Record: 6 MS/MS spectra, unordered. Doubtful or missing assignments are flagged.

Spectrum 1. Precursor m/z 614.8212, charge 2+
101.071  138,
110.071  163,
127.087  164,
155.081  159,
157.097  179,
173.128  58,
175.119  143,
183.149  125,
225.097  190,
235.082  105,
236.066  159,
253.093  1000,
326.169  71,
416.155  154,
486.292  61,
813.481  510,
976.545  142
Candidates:
- DHYPVEVTLR: 75%
- another sequence or form: 25%
Fragment ions: [(110.071, "immonium H"), (175.119, "y1"), (225.097, "a2"), (235.082, "b2-H2O"), (253.093, "b2"), (326.169, "internal PVE"), (416.155, "b3"), (813.481, "y7"), (976.545, "y8")]

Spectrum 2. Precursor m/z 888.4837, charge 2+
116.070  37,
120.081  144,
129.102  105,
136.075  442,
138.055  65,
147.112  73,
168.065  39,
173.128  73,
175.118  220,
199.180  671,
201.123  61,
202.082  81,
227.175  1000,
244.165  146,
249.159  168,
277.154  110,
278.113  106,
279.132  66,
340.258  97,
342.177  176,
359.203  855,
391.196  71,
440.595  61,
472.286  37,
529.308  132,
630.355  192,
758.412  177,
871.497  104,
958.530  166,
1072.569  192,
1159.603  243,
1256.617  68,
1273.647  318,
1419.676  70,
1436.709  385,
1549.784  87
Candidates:
- LLIYNSNSLQTGIPSR: 75%
- another sequence or form: 25%
Fragment ions: [(136.075, "immonium Y"), (173.128, "internal SL-CO"), (175.118, "y1"), (199.180, "a2"), (201.123, "internal SL"), (202.082, "internal NS"), (227.175, "b2"), (249.159, "internal IY-CO"), (277.154, "internal IY"), (278.113, "internal YN"), (340.258, "b3"), (342.177, "y3-NH3"), (359.203, "y3"), (391.196, "internal IYN"), (472.286, "y4"), (529.308, "y5"), (630.355, "y6"), (758.412, "y7"), (871.497, "y8"), (958.530, "y9"), (1072.569, "y10"), (1159.603, "y11"), (1256.617, "y12-NH3"), (1273.647, "y12"), (1419.676, "y13-NH3"), (1436.709, "y13"), (1549.784, "y14")]

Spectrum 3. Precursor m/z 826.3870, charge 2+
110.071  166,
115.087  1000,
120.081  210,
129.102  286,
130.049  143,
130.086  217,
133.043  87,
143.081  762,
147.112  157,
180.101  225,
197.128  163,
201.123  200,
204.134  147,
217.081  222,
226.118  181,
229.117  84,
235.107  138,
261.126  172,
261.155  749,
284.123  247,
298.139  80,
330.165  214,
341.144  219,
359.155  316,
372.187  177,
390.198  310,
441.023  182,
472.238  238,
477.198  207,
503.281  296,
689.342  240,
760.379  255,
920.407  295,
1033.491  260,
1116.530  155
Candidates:
- [Carbamyl]-VTDLM[Oxidation]LC[Carbamidomethyl]AGELEGGK: 85%
- another sequence or form: 15%
Calculated mass: 1650.7593 Da | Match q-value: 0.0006 | Stretches of unproven order: T2-D3, G9-E10
Fragment ions: [(115.087, "a1"), (129.102, "y1-H2O"), (130.086, "y1-NH3"), (133.043, "immonium C(cam)"), (143.081, "b1"), (147.112, "y1"), (201.123, "internal DL-CO"), (204.134, "y2"), (217.081, "internal TD"), (226.118, "b2-H2O"), (229.117, "internal DL"), (261.126, "internal LM[Oxidation]"), (261.155, "y3"), (330.165, "internal TDL"), (341.144, "b3-H2O"), (359.155, "b3"), (372.187, "y4-H2O"), (390.198, "y4"), (472.238, "b4"), (477.198, "internal TDLM[Oxidation]"), (503.281, "y5"), (689.342, "y7"), (760.379, "y8"), (920.407, "y9"), (1033.491, "y10"), (1116.530, "y11-CH4SO")]

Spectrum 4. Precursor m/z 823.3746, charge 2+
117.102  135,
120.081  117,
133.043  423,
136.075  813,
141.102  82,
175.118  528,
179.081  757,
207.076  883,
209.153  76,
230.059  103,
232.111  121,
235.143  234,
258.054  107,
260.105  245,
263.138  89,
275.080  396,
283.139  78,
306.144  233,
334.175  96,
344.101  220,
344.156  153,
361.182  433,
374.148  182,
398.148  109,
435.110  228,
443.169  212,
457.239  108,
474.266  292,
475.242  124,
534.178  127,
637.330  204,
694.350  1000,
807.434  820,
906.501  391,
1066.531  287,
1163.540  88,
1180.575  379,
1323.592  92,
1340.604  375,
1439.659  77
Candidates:
- [Carbamyl]-YVC[Carbamidomethyl]NC[Carbamidomethyl]VIGYIGER: 90%
Calculated mass: 1644.7388 Da | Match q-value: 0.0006 | Stretches of unproven order: G11-E12
Fragment ions: [(133.043, "immonium C(cam)"), (136.075, "immonium Y"), (175.118, "y1"), (179.081, "a1"), (207.076, "b1"), (232.111, "internal VC[Carbamidomethyl]-CO"), (260.105, "internal VC[Carbamidomethyl]"), (275.080, "internal C[Carbamidomethyl]N"), (306.144, "b2"), (334.175, "internal IGY"), (344.156, "y3-NH3"), (361.182, "y3"), (374.148, "internal VC[Carbamidomethyl]N"), (435.110, "internal C[Carbamidomethyl]NC[Carbamidomethyl]"), (457.239, "y4-NH3"), (474.266, "y4"), (534.178, "internal VC[Carbamidomethyl]NC[Carbamidomethyl]"), (637.330, "y5"), (694.350, "y6"), (807.434, "y7"), (906.501, "y8"), (1066.531, "y9"), (1163.540, "y10-NH3"), (1180.575, "y10"), (1340.604, "y11")]

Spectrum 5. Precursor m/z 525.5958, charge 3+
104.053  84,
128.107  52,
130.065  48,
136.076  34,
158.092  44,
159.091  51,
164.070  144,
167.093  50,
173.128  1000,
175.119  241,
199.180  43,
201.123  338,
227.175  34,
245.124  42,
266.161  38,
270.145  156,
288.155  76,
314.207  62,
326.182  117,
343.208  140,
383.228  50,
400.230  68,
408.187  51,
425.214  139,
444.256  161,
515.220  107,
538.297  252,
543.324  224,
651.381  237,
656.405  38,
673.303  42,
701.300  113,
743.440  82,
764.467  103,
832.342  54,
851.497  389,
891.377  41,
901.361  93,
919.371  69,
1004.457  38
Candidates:
- [Carbamidomethyl]-GERDWMSIVTPAR: 55%
- GE[Carbamidomethyl]RDWMSIVTPAR: 10%
- GERD[Carbamidomethyl]WMSIVTPAR: 10%
- another sequence or form: 25%
Same sequence; the site is what is uncertain.
Fragment ions, assuming the first: [(104.053, "immonium M"), (158.092, "y1-NH3"), (159.091, "immonium W"), (175.119, "y1"), (270.145, "internal TPA"), (314.207, "internal IVT"), (326.182, "y3-NH3"), (343.208, "y3"), (444.256, "y4"), (515.220, "b4"), (543.324, "y5"), (656.405, "y6"), (673.303, "a5"), (701.300, "b5"), (743.440, "y7"), (832.342, "b6"), (891.377, "a7"), (901.361, "b7-H2O"), (919.371, "b7")]

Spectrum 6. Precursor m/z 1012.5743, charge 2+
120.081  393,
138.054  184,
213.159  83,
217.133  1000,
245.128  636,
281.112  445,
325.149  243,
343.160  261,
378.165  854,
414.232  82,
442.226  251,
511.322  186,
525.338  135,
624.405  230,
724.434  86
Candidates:
- IVVAGALLQAAVVPSSAVPFD: 90%
Calculated mass: 2023.1354 Da | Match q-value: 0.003 | Specificity: one end was not made by the enzyme | Stretches of unproven order: I1-V2, V3-A6, L8-V18, F20-D21
Fragment ions: [(120.081, "immonium F"), (213.159, "b2"), (217.133, "internal PF-CO"), (245.128, "internal PF"), (281.112, "y2"), (343.160, "internal PSSA"), (378.165, "y3"), (442.226, "internal PSSAV"), (511.322, "b6"), (624.405, "b7")]

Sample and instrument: The sample was taken from Rattus norvegicus. The proteins underwent trypsin digestion.